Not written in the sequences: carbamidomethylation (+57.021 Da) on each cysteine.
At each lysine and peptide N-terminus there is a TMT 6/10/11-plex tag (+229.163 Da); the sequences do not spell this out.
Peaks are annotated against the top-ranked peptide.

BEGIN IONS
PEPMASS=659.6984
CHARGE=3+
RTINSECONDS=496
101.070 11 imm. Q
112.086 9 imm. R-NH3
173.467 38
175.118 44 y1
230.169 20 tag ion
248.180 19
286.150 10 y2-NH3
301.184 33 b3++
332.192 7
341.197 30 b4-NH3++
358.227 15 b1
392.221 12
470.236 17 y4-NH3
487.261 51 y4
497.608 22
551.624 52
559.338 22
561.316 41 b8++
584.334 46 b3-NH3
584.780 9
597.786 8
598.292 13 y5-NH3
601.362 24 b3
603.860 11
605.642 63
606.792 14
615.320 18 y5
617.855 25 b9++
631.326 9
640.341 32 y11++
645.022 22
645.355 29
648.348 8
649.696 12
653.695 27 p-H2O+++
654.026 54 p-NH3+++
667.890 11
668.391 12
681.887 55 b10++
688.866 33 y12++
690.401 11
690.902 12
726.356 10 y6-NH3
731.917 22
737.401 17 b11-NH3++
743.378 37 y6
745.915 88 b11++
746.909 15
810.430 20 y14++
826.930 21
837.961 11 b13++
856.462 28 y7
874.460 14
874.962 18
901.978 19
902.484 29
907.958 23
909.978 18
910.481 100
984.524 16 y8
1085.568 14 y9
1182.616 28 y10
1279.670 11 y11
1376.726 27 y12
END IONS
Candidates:
- QSRPPPTQLQQPSQR [confident, 99%]
Mods: only the fixed ones
Formula: C81[13C]4H142N27[15N]O26
Precursor error: -1.1 ppm
Bonds covered: 12 of 14
Taxon: Chaetomium thermophilum
Precursor neutral mass: 1976.073 Da

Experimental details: The origin of the sample is Thermochaetoides thermophila. The sample: strain: CGMCC 3.17990; material: mycelium; medium: CCM medium; time: 3 days growth; temperature: 30, 50 and 55 °C mixed in one TMT set; fraction: 11. Digestion: trypsin. Fragment spectra were generated by HCD and measured on Q Exactive Plus.